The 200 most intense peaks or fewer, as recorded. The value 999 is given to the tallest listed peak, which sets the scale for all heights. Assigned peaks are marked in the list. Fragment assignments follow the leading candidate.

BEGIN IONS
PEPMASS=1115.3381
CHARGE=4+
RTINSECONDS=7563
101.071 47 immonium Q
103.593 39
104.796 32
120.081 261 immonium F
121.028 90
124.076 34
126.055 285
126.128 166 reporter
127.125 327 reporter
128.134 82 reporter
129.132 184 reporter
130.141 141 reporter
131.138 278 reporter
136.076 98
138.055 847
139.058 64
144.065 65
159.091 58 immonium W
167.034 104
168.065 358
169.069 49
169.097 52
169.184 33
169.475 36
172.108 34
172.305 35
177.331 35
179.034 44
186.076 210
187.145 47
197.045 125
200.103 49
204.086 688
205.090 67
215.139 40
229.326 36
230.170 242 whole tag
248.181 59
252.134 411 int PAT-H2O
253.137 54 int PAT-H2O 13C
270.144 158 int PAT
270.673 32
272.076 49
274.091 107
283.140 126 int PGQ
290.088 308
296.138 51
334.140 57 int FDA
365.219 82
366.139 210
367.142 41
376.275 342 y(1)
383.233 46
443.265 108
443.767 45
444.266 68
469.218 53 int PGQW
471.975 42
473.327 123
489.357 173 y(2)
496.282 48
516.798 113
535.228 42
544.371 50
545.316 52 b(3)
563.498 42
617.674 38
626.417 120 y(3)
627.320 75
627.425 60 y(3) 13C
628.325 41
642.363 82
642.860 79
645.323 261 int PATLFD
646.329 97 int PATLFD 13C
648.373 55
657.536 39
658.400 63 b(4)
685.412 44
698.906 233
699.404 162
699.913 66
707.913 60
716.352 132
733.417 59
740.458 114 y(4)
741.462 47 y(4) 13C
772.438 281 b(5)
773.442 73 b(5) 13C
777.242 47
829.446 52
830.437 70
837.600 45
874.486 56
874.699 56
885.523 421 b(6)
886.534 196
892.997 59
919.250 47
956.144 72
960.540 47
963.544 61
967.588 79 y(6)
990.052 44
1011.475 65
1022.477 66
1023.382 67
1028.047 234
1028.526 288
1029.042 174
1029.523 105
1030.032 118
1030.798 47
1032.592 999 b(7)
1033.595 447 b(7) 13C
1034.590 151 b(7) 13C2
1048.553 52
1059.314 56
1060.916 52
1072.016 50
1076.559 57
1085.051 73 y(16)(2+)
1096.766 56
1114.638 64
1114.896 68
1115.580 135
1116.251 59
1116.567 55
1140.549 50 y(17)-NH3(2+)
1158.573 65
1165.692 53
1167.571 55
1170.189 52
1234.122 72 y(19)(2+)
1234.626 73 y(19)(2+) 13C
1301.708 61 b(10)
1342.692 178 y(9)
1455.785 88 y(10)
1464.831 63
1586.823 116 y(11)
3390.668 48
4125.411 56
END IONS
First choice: [TMT6plex]-VDTINLFPATLFDALMVAQNPGQWMLSC[Carbamidomethyl]QNLNHLK[TMT6plex]
Confidence: 99%
Molecular formula: C195[13C]8H319N49[15N]2O55S3 | Monoisotopic mass: 4457.3104 Da | Error: +2.9 ppm | Explained intensity: 43% | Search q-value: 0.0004 | From protein: ferroxidase (CP, A0A3Q1NJB1) | Taxon: Bos taurus

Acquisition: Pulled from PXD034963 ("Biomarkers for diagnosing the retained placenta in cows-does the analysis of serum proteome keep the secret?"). Species of origin: Bos taurus. Conditions of this sample: material: serum; time: 12-24 h after calving; mixed groups: retained placenta and physiologic puerperium samples plus pooled internal standard. Digestion protease: trypsin. The instrument was Q Exactive.